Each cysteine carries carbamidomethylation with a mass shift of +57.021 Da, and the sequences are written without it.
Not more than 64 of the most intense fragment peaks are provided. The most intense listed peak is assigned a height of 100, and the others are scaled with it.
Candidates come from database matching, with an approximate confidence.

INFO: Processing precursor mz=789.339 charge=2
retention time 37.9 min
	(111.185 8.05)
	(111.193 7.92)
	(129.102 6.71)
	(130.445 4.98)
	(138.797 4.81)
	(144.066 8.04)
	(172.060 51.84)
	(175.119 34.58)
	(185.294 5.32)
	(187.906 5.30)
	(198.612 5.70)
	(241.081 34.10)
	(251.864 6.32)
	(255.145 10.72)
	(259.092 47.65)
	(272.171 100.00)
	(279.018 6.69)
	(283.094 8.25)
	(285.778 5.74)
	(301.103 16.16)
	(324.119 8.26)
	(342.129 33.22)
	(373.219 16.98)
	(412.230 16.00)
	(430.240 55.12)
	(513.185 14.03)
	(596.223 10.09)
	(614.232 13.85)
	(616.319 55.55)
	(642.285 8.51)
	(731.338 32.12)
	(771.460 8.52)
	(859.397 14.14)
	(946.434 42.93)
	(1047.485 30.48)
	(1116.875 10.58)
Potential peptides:
1. [Acetyl]-EEETTSQDWGTPR (prob. 99%)
Mods: acetylation on the N-terminus
Chemical formula: C65H96N18O28
Calculated mass: 1576.6641 Da
Bonds covered: 10 of 12
Precursor neutral mass: 1576.663 Da
Fragment matches:
ion	m/z
a1+	144.066
b1+	172.060
y1+	175.119
internal EE-H2O	241.081
y2-NH3+	255.145
internal EE	259.092
y2+	272.171
b2-H2O+	283.094
b2+	301.103
y3+	373.219
y4-H2O+	412.230
y4+	430.240
b4-H2O+	513.185
b5-H2O+	614.232
y5+	616.319
y7+	859.397
y8+	946.434
y9+	1047.485

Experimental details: Biological source: Homo sapiens. Fragmentation: HCD.